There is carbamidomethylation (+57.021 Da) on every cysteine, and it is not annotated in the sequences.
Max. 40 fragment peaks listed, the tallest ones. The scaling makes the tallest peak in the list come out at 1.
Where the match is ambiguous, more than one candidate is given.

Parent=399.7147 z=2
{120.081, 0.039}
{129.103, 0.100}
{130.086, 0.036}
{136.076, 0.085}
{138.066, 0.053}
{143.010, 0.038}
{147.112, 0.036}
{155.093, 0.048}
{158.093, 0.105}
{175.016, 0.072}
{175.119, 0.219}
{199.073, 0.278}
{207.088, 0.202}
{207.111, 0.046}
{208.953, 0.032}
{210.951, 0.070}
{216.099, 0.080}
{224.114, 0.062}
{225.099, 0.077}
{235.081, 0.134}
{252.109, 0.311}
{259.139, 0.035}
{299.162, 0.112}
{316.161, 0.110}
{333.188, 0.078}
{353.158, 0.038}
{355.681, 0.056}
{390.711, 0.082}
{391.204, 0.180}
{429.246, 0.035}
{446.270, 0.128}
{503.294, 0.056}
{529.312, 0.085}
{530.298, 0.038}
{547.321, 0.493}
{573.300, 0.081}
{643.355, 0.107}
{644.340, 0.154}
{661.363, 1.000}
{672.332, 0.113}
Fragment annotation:
mz,ion
175.12,y1
333.19,y3
446.27,y4
547.32,y5
661.36,y6
252.11,b2
353.16,b3
158.09,y1-NH3
259.14,y2-NH3
316.16,y3-NH3
429.25,y4-NH3
529.31,y5-H2O
530.30,y5-NH3
643.36,y6-H2O
644.34,y6-NH3
235.08,b2-NH3
224.11,a2
390.71,parent-H2O++
391.20,parent-NH3++
216.10,NT internal
Candidates, best first:
  HNTIGTR 99%
Calculated mass: 797.4144 Da; Intensity explained: 68%; Backbone bonds with an ion: 5 of 6; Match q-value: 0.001; Source protein: Maltase-glucoamylase (MGAM, O43451); Organism: Homo sapiens; Specificity: one end was not made by the enzyme; Order not shown by the fragments: G5-T6

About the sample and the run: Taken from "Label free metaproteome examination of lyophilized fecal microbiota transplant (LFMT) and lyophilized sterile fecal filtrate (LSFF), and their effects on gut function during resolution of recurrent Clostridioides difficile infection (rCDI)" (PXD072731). Biological source: Homo sapiens. The peptides come from proteins digested with trypsin. MS2 spectra: HCD, acquired on Orbitrap Exploris 480.